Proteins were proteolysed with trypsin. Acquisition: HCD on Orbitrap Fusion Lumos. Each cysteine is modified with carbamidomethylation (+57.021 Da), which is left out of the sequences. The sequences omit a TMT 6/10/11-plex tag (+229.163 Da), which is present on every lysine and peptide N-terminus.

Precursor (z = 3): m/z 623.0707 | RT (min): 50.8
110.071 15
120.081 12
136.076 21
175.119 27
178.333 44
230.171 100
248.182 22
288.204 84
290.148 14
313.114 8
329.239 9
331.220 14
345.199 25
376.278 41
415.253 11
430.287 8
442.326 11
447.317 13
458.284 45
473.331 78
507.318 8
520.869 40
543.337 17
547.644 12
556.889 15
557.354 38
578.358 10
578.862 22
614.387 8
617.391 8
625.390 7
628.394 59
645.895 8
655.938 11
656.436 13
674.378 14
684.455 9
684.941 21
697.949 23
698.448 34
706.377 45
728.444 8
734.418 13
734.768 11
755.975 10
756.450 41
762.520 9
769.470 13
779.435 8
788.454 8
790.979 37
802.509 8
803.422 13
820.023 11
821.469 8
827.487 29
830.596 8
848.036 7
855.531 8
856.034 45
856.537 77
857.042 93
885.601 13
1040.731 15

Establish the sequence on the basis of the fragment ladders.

For the precursor at m/z 623.0707 in charge state 3+, the neutral mass is 1866.190 Da.

The y ions, taken from the C-terminus, build up from water plus a proton (19.018):
y1 376.278: +357.260 = K(+229.16)
y2 473.331: +97.053 = P
y3 830.596: +357.265 = K(+229.16)
y5 1040.731: +210.135 = a gap consistent with L/I + P
MH+ exceeds the last y ion by 826.47, corresponding to an open gap

The b series is read from the N-terminus and starts from a proton (1.007):
b1 345.199: +344.192 = D with the terminal +229.16
b2 458.284: +113.085 = L/I
b3 557.354: +99.070 = V
b4 628.394: +71.040 = A
b5 756.450: +128.056 = Q
b6 827.487: +71.037 = A

That gives DLVAQA{210.135}KPK; these steps do not settle the rest. L is written for L/I.

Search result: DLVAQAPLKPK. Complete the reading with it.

- PL: calculated 210.137, observed 210.135
The whole peptide comes to 1866.191 Da, against 1866.190 measured.

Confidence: 0.99
Annotation:
y1+: 376.278
y2+: 473.331
y3+: 830.596
y5+: 1040.731
y5++: 520.869
y8++: 655.938
b1+: 345.199
b2+: 458.284
b3+: 557.354
b4+: 628.394
b5+: 756.450
b6+: 827.487
b9++: 697.949
a2+: 430.287
cleaved tag: 230.171
y8++ isotope: 656.436
b9++ isotope: 698.448